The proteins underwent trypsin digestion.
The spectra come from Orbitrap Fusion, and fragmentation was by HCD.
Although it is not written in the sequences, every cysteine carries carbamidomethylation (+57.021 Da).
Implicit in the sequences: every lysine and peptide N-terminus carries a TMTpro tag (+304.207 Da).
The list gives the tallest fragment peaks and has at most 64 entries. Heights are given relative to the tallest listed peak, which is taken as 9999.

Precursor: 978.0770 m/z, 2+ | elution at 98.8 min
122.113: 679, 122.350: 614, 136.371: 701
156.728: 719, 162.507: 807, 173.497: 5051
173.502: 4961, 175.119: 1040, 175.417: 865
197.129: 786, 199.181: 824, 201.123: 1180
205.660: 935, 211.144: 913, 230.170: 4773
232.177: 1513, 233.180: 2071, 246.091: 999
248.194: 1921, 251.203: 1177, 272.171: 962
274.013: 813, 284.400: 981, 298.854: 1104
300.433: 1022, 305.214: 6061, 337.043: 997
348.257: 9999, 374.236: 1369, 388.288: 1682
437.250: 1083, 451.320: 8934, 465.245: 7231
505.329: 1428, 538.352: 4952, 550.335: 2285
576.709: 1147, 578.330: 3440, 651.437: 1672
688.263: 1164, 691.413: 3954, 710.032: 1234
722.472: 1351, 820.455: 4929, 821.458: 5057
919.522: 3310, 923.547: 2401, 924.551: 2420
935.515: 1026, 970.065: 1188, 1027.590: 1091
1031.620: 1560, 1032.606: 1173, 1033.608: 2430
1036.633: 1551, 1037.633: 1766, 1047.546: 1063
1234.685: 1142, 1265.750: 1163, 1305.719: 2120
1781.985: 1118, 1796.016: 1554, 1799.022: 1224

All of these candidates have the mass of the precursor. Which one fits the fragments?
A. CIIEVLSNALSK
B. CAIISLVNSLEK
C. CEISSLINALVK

Best fit: A
Totals of matched b and y ions: 12 for A, 2 for B and 2 for C.

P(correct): 99%
Marked peaks:
451.320,y1
465.245,b1
305.214,tag ion
821.458,b4 13C
538.352,y2
820.455,b4
691.413,b3
578.330,b2
919.522,b5
924.551,y6 13C
923.547,y6
550.335,a2
1037.633,y7 13C
651.437,y3
1036.633,y7
722.472,y4
1032.606,b6
437.250,a1